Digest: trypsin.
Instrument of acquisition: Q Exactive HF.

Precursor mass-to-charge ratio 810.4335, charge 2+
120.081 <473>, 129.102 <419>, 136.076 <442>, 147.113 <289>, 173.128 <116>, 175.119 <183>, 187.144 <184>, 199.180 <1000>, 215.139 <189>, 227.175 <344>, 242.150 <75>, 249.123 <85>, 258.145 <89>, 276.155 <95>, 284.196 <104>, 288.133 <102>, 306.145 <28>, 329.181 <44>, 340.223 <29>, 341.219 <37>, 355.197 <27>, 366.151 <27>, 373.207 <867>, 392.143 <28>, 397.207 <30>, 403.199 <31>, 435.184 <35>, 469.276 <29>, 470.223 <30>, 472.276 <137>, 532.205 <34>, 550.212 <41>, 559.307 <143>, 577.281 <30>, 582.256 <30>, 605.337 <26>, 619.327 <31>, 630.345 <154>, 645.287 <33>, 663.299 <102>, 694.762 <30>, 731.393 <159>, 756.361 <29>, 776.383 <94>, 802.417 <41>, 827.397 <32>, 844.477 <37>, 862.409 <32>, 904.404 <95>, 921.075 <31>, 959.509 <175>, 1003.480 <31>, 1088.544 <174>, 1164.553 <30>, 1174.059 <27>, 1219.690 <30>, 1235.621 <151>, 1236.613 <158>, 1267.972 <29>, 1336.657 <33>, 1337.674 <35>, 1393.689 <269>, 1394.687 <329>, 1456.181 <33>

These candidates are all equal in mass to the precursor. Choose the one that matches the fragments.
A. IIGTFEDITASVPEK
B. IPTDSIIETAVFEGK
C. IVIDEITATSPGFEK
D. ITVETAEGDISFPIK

A. Matched b and y ions stand at 16 for A, 1 for B, 2 for C and 2 for D.

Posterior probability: 99%
Fragment ions:
147.11  y1
276.16  y2
373.21  y3
472.28  y4
559.31  y5
630.35  y6
731.39  y7
844.48  y8
959.51  y9
1088.54  y10
1235.62  y11
1336.66  y12
1393.69  y13
227.18  b2
284.20  b3
776.38  b7
129.10  y1-H2O
258.15  y2-H2O
355.20  y3-H2O
199.18  a2
187.14  internal IT-CO
215.14  internal IT
249.12  internal TF
288.13  internal GTF-H2O
306.15  internal GTF
392.14  internal FED
435.18  internal GTFE
120.08  immonium F
1394.69  y13 isotope